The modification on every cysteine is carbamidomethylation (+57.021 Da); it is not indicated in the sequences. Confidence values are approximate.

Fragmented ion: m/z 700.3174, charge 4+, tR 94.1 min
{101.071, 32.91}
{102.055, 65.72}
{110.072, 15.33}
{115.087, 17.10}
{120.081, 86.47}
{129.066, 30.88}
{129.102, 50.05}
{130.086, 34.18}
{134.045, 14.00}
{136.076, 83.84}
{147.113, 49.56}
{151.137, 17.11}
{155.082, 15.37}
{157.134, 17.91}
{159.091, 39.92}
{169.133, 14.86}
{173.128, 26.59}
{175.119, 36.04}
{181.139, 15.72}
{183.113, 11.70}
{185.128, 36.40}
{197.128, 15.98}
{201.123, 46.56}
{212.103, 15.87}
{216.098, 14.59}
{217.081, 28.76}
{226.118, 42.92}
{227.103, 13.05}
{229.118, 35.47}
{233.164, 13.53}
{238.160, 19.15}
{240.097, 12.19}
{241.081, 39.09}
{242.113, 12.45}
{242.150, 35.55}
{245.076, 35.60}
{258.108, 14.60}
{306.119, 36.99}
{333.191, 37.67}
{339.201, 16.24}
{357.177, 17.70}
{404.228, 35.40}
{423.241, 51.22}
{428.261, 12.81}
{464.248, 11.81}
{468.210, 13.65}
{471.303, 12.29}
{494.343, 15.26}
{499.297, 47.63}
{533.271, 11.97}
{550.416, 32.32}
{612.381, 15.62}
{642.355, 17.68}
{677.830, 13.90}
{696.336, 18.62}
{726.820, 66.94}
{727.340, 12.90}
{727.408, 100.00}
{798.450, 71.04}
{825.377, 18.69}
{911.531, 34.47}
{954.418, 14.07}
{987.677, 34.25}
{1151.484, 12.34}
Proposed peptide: RSLAALDALNTDDENDEEEYEAWK via the M+1 peak 90%
Mods: none | Formula: C118H177N31O48 | Explained intensity: 40% | Cleavages seen: 13 of 23 | From protein: Microfibrillar-associated protein 1 (MFAP1, P55081) | Protein positions: 257-280 | Organism: Homo sapiens | Precursor neutral mass: 2797.240 Da (M+1 peak)
Fragment matches: 147.11 -> y1; 333.19 -> y2; 404.23 -> y3; 533.27 -> y4; 696.34 -> y5; 825.38 -> y6; 954.42 -> y7; 428.26 -> b4; 499.30 -> b5; 612.38 -> b6; 727.41 -> b7; 798.45 -> b8; 911.53 -> b9; 129.10 -> y1-H2O; 130.09 -> y1-NH3; 471.30 -> a5; 102.06 -> immonium E; 136.08 -> immonium Y; 159.09 -> immonium W

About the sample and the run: Organism: Homo sapiens. Recorded for this sample: material: T lymphocyte nuclei; extract: TiO2 phosphopeptide enrichment; silac mix: resting vs IL-2 stimulated 5 min. The digest was prepared with trypsin. Which fragmentation method? HCD.